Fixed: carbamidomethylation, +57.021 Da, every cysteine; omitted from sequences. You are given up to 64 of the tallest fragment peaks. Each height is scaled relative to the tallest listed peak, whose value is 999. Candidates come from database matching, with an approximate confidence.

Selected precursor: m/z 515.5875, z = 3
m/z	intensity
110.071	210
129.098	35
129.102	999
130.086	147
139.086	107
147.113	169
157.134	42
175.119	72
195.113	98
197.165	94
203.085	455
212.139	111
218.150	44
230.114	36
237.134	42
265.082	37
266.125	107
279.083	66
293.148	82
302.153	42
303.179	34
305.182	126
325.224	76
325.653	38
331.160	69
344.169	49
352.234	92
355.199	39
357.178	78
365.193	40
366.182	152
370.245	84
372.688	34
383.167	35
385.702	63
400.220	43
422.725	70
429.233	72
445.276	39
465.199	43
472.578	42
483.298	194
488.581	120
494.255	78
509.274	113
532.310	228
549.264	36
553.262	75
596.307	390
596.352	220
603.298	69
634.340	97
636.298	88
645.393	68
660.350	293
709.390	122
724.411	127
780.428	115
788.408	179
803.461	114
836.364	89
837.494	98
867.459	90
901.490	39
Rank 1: M(+15.99)MGDKVSAISSM(+15.99)KK [low]; else MM(+15.99)GDKVSAISSM(+15.99)KK [low]
The doubt is over which residue is modified.
From protein: Biotin carboxylase (accC, B6ENA2)
Precursor neutral mass: 1543.741 Da
What each peak is (best match): y1-H2O 129.102 | y1-NH3 130.086 | y1 147.113 | b2 279.083 | y6++ 355.199 | b7++ 383.167 | y4-CH4SO 445.276 | prec-CH4SO+++ 494.255 | y4 509.274 | y5-CH4SO 532.310 | y5 596.307 | y6-CH4SO 645.393 | y6 709.390 | y7 780.428 | y8-CH4SO 803.461 | b8 836.364 | y8 867.459

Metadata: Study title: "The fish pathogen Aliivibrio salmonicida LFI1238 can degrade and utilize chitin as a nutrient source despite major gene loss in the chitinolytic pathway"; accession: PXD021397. Organism(s): Aliivibrio salmonicida LFI1238. Experimental condition: strain: LFI1238; medium: minimal medium with 1% beta-chitin as sole carbon source; time: mid-exponential phase. Enzymatic digestion was performed using trypsin. MS instrument: Q Exactive | fragmentation: HCD.